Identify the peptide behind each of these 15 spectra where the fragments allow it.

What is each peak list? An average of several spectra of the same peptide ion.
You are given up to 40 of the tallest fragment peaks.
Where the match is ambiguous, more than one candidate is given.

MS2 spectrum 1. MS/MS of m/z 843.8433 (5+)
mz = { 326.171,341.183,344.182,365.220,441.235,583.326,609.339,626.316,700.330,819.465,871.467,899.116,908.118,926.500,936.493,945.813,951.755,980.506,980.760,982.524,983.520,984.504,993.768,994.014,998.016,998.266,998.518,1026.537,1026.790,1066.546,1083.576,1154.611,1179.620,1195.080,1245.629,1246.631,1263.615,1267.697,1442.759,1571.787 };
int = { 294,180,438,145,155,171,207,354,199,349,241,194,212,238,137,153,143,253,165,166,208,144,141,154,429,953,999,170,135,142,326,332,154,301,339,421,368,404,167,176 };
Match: IIADAAIDAGRDVQFIEQFRQAADHPVIATYPEGLYLK - about even, 60%
Peak assignments:
819.465 → y7
982.524 → y8
983.520 → b27³⁺
1066.546 → y9-NH3
1083.576 → y9
1154.611 → y10
1179.620 → b21²⁺
1267.697 → y11

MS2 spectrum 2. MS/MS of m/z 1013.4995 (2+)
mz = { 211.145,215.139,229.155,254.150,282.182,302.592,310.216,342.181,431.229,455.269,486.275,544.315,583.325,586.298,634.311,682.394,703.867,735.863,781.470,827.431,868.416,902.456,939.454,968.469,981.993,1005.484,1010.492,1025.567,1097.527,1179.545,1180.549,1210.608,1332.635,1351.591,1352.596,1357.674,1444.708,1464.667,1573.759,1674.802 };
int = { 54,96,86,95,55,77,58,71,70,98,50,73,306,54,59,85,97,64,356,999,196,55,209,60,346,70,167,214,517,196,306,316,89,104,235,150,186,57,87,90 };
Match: ITLSFIGDPDYAFSHQSK - highly likely, 90%
Elemental formula: C93H136N22O29 | Matched intensity: 10% | From protein: N-acetylmuramoyl-L-alanine amidase AmiB (amiB, P26365) | Order taken from the database: I1-T2, L3-F5, G7-D8, P9-F13, S14-K18
Peak assignments:
215.139 → b2
310.216 → b3-H2O
544.315 → b5-H2O
586.298 → y5
1179.545 → y10
1351.591 → y12
1464.667 → y13

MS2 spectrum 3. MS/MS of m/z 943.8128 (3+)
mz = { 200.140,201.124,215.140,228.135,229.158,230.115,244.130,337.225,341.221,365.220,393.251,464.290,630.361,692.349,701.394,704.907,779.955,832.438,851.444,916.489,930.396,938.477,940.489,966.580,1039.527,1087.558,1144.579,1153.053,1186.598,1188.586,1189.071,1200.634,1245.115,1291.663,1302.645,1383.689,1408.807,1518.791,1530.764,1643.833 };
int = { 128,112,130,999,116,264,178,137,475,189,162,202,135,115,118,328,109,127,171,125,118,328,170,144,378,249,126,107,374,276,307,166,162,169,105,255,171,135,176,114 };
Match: INIIAADSNRDAEFLFTSMQQAFVK - almost certain, 99%
Elemental formula: C126H197N33O39S | Matched intensity: 51% | From protein: Luciferase-like monooxygenase (yhbW, P0ADV5) | Order taken from the database: I1-N2, I4-A5, A6-E13, M19-Q21, F23-K25
Peak assignments:
200.140 → a2
228.135 → b2
229.158 → y2-NH3
341.221 → b3
393.251 → y3
464.290 → y4
692.349 → b13²⁺
851.444 → y7
938.477 → y8
1039.527 → y9
1153.053 → y20²⁺
1186.598 → y10
1245.115 → y22²⁺
1383.689 → b13
1530.764 → b14
1643.833 → b15

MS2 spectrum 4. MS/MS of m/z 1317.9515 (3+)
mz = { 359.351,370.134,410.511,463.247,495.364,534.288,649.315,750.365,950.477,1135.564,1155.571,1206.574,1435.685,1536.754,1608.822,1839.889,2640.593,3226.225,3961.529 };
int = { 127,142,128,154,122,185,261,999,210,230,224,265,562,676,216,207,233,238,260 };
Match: ITGGDNDGKYYAVTVAN[+0.9840]DGTVTMATGATANATVTDANTTK - about even, 45%; else ITGGDN[+0.9840]DGKYYAVTVANDGTVTMATGATANATVTDANTTK - about even, 45%
From protein: Flagellin (fliC, P04949)
Peak assignments under the best match:
463.247 → y4
534.288 → y5
649.315 → y6
750.365 → y7
950.477 → y9
1135.564 → y11
1206.574 → y12
1435.685 → y15
1536.754 → y16
1839.889 → y19

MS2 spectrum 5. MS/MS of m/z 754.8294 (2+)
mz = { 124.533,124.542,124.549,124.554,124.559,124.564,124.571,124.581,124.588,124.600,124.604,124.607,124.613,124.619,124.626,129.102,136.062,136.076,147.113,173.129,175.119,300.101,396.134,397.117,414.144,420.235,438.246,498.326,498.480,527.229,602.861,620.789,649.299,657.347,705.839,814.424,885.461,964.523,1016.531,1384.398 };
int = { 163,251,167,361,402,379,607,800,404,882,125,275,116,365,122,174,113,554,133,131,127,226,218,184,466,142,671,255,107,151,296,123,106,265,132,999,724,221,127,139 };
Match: IGY[+79.9663]SGDSSSDISLK - about even, 40%; else IGYS[+79.9663]GDSSSDISLK - less likely, 15%
Peak assignments under the best match:
129.102 → y1-H2O
136.076 → immonium Y
147.113 → y1
396.134 → b3-H2O
414.144 → b3
705.839 → precursor-H3PO4²⁺

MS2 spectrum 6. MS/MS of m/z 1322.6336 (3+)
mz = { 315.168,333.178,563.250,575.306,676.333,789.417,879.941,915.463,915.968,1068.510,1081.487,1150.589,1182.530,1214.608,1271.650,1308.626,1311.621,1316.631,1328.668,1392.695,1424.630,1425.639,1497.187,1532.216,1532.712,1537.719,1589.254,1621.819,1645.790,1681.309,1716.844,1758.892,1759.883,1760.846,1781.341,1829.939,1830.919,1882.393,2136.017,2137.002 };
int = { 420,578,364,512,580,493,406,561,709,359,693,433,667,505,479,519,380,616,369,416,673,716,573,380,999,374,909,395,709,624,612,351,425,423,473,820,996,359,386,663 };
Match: IGSFEAALLAYVDRDHAPLMQEIN[+0.9840]QTGGYNDEIEGK - highly likely, 95%
Elemental formula: C173H265N45O60S | Matched intensity: 81% | From protein: ATP synthase subunit alpha (atpA, P0ABB0) | Order taken from the database: I1-F4, Y11-D13, R14-D15, P18-E22, G27-D31, E34-K36
Peak assignments:
315.168 → y3-H2O
333.178 → y3
575.306 → y5
676.333 → b7
789.417 → b8
879.941 → b16²⁺
915.463 → b17²⁺
915.968 → b17²⁺+i
1081.487 → y10
1182.530 → y11
1214.608 → b22²⁺
1308.626 → y23²⁺
1316.631 → precursor-H2O³⁺
1328.668 → b24²⁺
1392.695 → b25²⁺
1425.639 → y13
1497.187 → y26²⁺
1532.712 → y27²⁺
1589.254 → y28²⁺
1621.819 → b15
1645.790 → y29²⁺
1681.309 → y30²⁺
1716.844 → y31²⁺
1758.892 → b16
1759.883 → b16+i
1760.846 → b32²⁺
1781.341 → y32²⁺
1829.939 → b17
1830.919 → b17+i
2137.002 → y19

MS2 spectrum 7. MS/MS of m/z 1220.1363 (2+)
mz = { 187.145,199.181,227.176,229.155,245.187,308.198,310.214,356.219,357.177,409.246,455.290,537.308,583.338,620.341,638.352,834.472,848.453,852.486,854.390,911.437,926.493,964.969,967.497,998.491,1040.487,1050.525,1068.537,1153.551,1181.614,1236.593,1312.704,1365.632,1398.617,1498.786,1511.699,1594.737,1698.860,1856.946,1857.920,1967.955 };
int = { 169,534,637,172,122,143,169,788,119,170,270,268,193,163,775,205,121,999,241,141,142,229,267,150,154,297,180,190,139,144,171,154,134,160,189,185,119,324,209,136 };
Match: IIEVQGTAEGEPFTHEELLTLL - highly likely, 90%
Elemental formula: C110H175N25O37 | Matched intensity: 38% | Order taken from the database: G6-T7, A8-E9, G10-E11, P12-T20
Peak assignments:
199.181 → a2
227.176 → b2
245.187 → y2
356.219 → b3
357.177 → internal EVQ
455.290 → b4
583.338 → b5
1312.704 → y11
1498.786 → y13
1698.860 → y15
1856.946 → y17
1857.920 → y17+i
1967.955 → y18-NH3

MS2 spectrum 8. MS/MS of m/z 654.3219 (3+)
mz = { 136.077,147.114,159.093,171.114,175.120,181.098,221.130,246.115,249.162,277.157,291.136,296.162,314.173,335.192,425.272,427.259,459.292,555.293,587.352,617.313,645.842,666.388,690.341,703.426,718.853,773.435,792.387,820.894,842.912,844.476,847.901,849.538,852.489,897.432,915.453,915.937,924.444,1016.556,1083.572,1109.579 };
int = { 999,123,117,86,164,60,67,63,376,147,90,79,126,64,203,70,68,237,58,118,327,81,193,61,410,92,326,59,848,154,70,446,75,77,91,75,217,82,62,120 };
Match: IYTFGPTFRAENSNTSR - highly likely, 90%
Elemental formula: C86H129N25O28 | Matched intensity: 53% | From protein: Asparagine--tRNA ligase (asnS, P0A8M0) | Order taken from the database: P6-R9, A10-S16
Peak assignments:
136.077 → immonium Y
175.120 → y1
249.162 → a2
277.157 → b2
690.341 → y12²⁺
718.853 → y13²⁺
792.387 → y14²⁺
842.912 → y15²⁺
915.937 → y16-NH3²⁺
924.444 → y16²⁺
1083.572 → b9

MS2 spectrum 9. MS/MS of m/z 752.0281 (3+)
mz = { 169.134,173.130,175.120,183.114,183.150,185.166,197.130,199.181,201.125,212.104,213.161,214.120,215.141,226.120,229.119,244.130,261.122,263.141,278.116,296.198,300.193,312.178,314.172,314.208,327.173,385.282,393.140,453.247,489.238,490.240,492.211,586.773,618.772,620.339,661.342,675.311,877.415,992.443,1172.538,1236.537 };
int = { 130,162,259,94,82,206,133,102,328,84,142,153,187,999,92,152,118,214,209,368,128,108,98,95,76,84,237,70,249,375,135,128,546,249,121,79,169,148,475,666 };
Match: ISLVVN[+0.9840]YDIPM[+15.9949]DSESYVHR - almost certain, 99%
Elemental formula: C99H152N24O34S | Matched intensity: 50% | From protein: ATP-dependent RNA helicase DeaD (deaD, P0A9P6) | Order taken from the database: I1-S2, V4-D8, P10-M11, S13-E14, S15-V17
Peak assignments:
173.130 → a2
175.120 → y1
183.114 → b2-H2O
201.125 → b2
296.198 → b3-H2O
300.193 → internal SLV
312.178 → y2
314.172 → internal VVN[+0.9840]
314.208 → b3
489.238 → internal YDIP
586.773 → y10-CH4SO²⁺
618.772 → y10²⁺
661.342 → y5
675.311 → y11²⁺
877.415 → y7
992.443 → y8
1172.538 → y10-CH4SO
1236.537 → y10

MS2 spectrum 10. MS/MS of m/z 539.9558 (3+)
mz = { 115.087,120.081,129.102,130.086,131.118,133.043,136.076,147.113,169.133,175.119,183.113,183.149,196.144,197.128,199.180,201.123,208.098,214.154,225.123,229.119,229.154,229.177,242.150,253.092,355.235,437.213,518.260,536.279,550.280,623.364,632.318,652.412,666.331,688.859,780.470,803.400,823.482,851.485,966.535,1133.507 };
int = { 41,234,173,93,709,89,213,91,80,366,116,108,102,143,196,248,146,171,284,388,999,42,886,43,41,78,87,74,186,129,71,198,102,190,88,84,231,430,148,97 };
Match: IQIIDSQNRPMFR - highly likely, 90%
Elemental formula: C70H116N22O20S | Matched intensity: 33% | From protein: Motility protein B (motB, P0AF06) | Order taken from the database: I1-Q2, I4-D5, S6-R9, P10-F12
Peak assignments:
120.081 → immonium F
175.119 → y1
214.154 → a2
225.123 → b2-NH3
242.150 → b2
355.235 → b3
518.260 → y8²⁺
550.280 → y4
632.318 → y10²⁺
688.859 → y11²⁺
803.400 → y6-NH3
1133.507 → y9-NH3

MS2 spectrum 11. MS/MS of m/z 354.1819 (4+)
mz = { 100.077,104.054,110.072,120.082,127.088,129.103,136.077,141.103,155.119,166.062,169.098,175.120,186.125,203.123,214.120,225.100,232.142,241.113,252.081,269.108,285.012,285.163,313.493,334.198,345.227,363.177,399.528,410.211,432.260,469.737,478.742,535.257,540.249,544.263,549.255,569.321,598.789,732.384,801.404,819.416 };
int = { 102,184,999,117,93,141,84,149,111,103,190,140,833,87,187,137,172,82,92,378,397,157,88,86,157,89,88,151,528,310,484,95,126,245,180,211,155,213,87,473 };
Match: INVMHSYHSLGR - almost certain, 99%
Elemental formula: C61H96N20O17S | Matched intensity: 74% | Order taken from the database: I1-V3
Peak assignments:
104.054 → immonium M
110.072 → immonium H
136.077 → immonium Y
175.120 → y1
186.125 → internal NV-CO
214.120 → internal NV
225.100 → internal HS
232.142 → y2
241.113 → internal MH-CO
269.108 → internal MH
285.163 → y5²⁺
345.227 → y3
363.177 → y9³⁺
410.211 → y7²⁺
432.260 → y4
469.737 → y8-H2O²⁺
478.742 → y8²⁺
535.257 → b9²⁺
544.263 → y9²⁺
569.321 → y5
732.384 → y6
801.404 → y7-H2O
819.416 → y7

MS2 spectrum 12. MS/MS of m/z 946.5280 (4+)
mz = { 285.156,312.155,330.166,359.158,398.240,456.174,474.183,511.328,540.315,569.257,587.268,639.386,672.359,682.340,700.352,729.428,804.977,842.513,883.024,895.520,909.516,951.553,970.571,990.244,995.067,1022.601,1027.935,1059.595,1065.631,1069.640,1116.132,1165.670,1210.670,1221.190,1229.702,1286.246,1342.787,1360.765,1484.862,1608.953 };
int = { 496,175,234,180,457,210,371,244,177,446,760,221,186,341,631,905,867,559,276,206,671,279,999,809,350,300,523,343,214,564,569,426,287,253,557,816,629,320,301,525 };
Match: IDTEGALLGN[+0.9840]IILQ[+0.9840]VLESHGVPTVNKVQLGTTPVVR - highly likely, 90%
Elemental formula: C168H284N44O54 | Matched intensity: 61% | From protein: Glycine betaine-binding protein YehZ (yehZ, P33362) | Order taken from the database: I1-T3, E4-A6, L8-Q14, G20-V21, P22-K26, G30-R36
Peak assignments:
312.155 → b3-H2O
330.166 → b3
359.158 → internal TEGA
398.240 → internal VQLG
540.315 → internal PTVNK
569.257 → b6-H2O
587.268 → b6
639.386 → internal PTVNKV
672.359 → a7
682.340 → b7-H2O
700.352 → b7
729.428 → y7
804.977 → y15²⁺
842.513 → y8
883.024 → y17²⁺
951.553 → y18²⁺
970.571 → y9
995.067 → y19²⁺
1059.595 → y20²⁺
1069.640 → y10
1116.132 → y21²⁺
1165.670 → y22²⁺
1221.190 → y23-H2O²⁺
1608.953 → y15

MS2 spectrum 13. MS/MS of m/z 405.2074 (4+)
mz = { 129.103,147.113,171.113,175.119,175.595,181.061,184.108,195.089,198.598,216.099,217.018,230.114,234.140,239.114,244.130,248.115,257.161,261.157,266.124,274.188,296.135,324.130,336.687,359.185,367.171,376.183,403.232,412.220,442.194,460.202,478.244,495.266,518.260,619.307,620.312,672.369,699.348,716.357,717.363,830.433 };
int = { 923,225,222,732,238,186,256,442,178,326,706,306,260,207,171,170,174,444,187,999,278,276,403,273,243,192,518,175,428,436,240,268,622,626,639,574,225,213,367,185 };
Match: KEDSISQGTPAKDNK - highly likely, 90%
Elemental formula: C66H112N20O27 | Matched intensity: 29% | Order taken from the database: K1-S4, I5-Q7, G8-T9, P10-K12
Peak assignments:
129.103 → y1-H2O
147.113 → y1
244.130 → y2-NH3
261.157 → y2
336.687 → y6²⁺
376.183 → y3
412.220 → internal PAKD
442.194 → b4-H2O
460.202 → b4
672.369 → y6
830.433 → y8

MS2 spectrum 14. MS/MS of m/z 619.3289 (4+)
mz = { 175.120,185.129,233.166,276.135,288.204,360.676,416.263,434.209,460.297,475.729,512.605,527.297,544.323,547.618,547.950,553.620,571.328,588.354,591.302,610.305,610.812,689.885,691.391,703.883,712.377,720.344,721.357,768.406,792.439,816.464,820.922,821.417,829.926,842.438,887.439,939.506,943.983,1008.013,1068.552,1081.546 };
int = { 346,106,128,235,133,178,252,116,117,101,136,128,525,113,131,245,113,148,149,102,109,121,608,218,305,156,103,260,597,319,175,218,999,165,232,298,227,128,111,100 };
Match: KALFQLDPERAHEFTFQQLR - almost certain, 99%
Elemental formula: C113H172N32O31 | Matched intensity: 82% | From protein: Dihydroorotate dehydrogenase (quinone) (pyrD, P0A7E1) | Order taken from the database: K1-L3, P8-H12
Peak assignments:
175.120 → y1
185.129 → internal AL
276.135 → internal FQ
288.204 → y2
416.263 → y3
460.297 → b4
512.605 → b13³⁺
527.297 → y4-NH3
544.323 → y4
553.620 → y13³⁺
571.328 → b5-NH3
588.354 → b5
591.302 → internal PERAH
691.391 → y5
703.883 → b12²⁺
720.344 → internal PERAHE
721.357 → internal PERAHE+i
768.406 → b13²⁺
792.439 → y6
816.464 → b7
820.922 → y13-H2O²⁺
821.417 → y13-NH3²⁺
829.926 → y13²⁺
887.439 → y14²⁺
939.506 → y7
943.983 → y15²⁺
1008.013 → y16²⁺
1068.552 → y8
1081.546 → y17²⁺

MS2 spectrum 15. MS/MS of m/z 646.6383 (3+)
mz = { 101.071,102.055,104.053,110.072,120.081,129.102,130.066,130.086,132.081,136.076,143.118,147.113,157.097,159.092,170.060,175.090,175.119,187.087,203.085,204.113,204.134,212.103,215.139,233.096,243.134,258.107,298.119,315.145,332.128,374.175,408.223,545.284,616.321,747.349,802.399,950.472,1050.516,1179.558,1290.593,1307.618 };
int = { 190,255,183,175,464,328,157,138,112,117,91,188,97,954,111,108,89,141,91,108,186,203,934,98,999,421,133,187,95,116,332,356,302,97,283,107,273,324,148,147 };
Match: IEMAWQETFWAHGFGK - almost certain, 99%
Elemental formula: C92H124N22O23S | Matched intensity: 84% | From protein: Protein YjdN (yjdN, P16681) | Order taken from the database: I1-E2, T8-F9, G13-F14
Peak assignments:
101.071 → immonium Q
102.055 → immonium E
104.053 → immonium M
110.072 → immonium H
120.081 → immonium F
129.102 → y1-H2O
130.086 → y1-NH3
147.113 → y1
159.092 → immonium W
175.090 → internal MA-CO
203.085 → internal MA
204.134 → y2
215.139 → a2
243.134 → b2
258.107 → internal QE
315.145 → internal WQ
332.128 → internal EMA
374.175 → b3
408.223 → y4
545.284 → y5
616.321 → y6
747.349 → y12²⁺
802.399 → y7
1050.516 → y9
1179.558 → y10
1290.593 → y11-NH3
1307.618 → y11

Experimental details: The sample was obtained from Escherichia coli. Dissociation method: HCD.